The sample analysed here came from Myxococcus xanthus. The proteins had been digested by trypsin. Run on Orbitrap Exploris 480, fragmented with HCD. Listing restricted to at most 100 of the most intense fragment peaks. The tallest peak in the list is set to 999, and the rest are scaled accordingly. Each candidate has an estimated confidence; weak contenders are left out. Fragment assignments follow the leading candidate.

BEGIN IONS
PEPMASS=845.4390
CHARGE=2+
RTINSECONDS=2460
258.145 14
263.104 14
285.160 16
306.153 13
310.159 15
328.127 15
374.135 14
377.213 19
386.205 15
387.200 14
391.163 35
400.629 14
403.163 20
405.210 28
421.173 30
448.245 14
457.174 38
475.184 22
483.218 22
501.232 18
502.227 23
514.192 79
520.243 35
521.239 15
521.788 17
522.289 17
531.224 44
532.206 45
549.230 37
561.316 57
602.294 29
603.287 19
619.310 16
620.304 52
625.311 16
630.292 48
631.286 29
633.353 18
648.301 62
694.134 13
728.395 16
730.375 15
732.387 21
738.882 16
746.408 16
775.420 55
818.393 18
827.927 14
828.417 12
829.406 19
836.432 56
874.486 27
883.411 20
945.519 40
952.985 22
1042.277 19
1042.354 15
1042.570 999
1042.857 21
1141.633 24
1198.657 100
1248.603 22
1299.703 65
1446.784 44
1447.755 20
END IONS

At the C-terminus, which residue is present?
Arginine [R].

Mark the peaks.
561.32 (y5), 775.42 (y7), 874.49 (y8), 945.52 (y9), 1042.57 (y10), 521.79 (y10++), 1141.63 (y11), 1198.66 (y12), 1299.70 (y13), 1446.78 (y14), 391.16 (b3), 549.23 (b5), 648.30 (b6), 374.14 (b3-NH3), 475.18 (b4-NH3), 531.22 (b5-H2O), 532.21 (b5-NH3), 630.29 (b6-H2O), 521.24 (a5), 620.30 (a6), 836.43 (p-H2O++), 258.15 (int(TGV)), 263.10 (int(DF)), 405.21 (int(FTGV)), 421.17 (int(DFTG)), 522.29 (y10++ M+1)

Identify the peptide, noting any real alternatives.
QDFTGVPAVVDLAAMR [99%]